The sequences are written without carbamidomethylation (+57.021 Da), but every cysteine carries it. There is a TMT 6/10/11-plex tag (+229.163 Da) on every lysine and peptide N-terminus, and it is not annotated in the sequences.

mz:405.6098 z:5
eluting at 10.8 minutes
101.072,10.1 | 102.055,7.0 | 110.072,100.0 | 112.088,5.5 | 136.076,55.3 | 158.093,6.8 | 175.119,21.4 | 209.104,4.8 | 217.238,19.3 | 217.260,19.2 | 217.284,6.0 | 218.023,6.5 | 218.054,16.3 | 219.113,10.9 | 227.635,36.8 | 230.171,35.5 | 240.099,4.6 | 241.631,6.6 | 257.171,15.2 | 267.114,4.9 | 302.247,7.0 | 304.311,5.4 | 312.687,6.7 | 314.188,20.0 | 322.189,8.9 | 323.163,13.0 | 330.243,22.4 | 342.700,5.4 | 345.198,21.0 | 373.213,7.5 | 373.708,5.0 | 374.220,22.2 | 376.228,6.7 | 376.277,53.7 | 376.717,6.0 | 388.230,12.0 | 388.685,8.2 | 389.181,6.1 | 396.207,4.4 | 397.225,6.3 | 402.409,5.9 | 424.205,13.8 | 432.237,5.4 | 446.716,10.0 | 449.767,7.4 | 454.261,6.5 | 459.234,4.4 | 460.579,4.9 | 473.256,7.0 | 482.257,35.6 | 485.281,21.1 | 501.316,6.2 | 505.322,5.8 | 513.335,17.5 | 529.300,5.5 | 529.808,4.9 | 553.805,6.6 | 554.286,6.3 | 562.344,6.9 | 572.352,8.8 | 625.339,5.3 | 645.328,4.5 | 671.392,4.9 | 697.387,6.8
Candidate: DHYMAAHAEQQHK
Reliability: 99%
Competing matches: none found
Mods: only the fixed ones
Elemental formula: C82[13C]8H136N24[15N]2O25S
Explained intensity: 51%
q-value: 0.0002
Protein match: Cyclin T2 (Ccnt2, D3ZGL6)
Order not fixed by the main ion series: H7-Q11
Marked peaks: 376.28 -> y1 +K | 513.34 -> y2 +H | 257.17 -> y2(2+) | 553.81 -> y7(2+) | 460.58 -> y10(3+) +MAA | 345.20 -> b1 +D | 482.26 -> b2 +H | 241.63 -> b2(2+) | 645.33 -> b3 +Y | 323.16 -> b3(2+) | 388.69 -> b4(2+) +M | 424.21 -> b5(2+) +A | 312.69 -> y3-17(2+) | 376.72 -> y4-17(2+) | 454.26 -> a2 | 209.10 -> int AH | 101.07 -> imm. Q | 102.06 -> imm. E | 110.07 -> imm. H | 136.08 -> imm. Y | 230.17 -> intact tag

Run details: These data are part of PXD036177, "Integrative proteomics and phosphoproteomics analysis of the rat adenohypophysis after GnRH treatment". organism=Rattus norvegicus. Conditions of this sample: material: adenohypophysis; multiplexed conditions: negative control and GnRH (gonadorelin) treated. The protein sample was treated with trypsin for digestion. Measured on Q Exactive HF (HCD).